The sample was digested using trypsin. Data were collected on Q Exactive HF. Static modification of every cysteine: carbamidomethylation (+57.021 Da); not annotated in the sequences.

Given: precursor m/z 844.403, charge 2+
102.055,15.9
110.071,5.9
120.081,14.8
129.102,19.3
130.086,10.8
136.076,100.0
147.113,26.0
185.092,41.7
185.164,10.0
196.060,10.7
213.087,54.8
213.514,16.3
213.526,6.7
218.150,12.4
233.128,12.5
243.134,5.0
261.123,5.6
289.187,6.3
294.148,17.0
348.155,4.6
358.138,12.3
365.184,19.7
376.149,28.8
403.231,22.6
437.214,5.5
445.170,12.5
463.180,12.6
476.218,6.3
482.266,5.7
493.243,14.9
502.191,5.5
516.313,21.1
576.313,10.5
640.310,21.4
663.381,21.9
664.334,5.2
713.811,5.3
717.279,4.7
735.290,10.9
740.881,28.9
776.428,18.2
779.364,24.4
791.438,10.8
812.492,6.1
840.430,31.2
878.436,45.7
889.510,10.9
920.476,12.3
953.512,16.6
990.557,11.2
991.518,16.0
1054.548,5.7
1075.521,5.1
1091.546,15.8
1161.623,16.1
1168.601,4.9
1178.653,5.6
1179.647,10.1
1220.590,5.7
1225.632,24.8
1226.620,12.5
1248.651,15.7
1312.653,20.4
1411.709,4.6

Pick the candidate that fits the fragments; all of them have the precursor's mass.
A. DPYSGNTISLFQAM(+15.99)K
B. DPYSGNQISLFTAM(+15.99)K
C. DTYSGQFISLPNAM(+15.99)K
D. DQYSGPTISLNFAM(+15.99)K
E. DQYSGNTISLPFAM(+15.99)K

It is A, DPYSGNTISLFQAM(+15.99)K. Ion matches (b and y): 14 for A, 11 for B, 3 for C, 3 for D and 3 for E.

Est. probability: 0.99
Interpreted peaks: {"147.113": "y1 +K", "294.148": "y2 +M(+15.99)", "365.184": "y3 +A", "493.243": "y4 +Q", "640.310": "y5 +F", "840.430": "y7 +SL", "953.512": "y8 +I", "1168.601": "y10 +NT", "1225.632": "y11 +G", "1312.653": "y12 +S", "213.087": "b2 +DP", "376.149": "b3 +Y", "463.180": "b4 +S", "735.290": "b7 +GNT", "129.102": "y1-H2O", "130.086": "y1-NH3", "476.218": "y4-NH3", "576.313": "y5-CH4SO", "776.428": "y7-CH4SO", "889.510": "y8-CH4SO", "990.557": "y9-CH4SO", "1161.623": "y11-CH4SO", "1248.651": "y12-CH4SO", "358.138": "b3-H2O", "445.170": "b4-H2O", "502.191": "b5-H2O", "717.279": "b7-H2O", "185.092": "a2", "348.155": "a3", "233.128": "internal PY-CO", "261.123": "internal PY", "120.081": "imm. F", "136.076": "imm. Y"}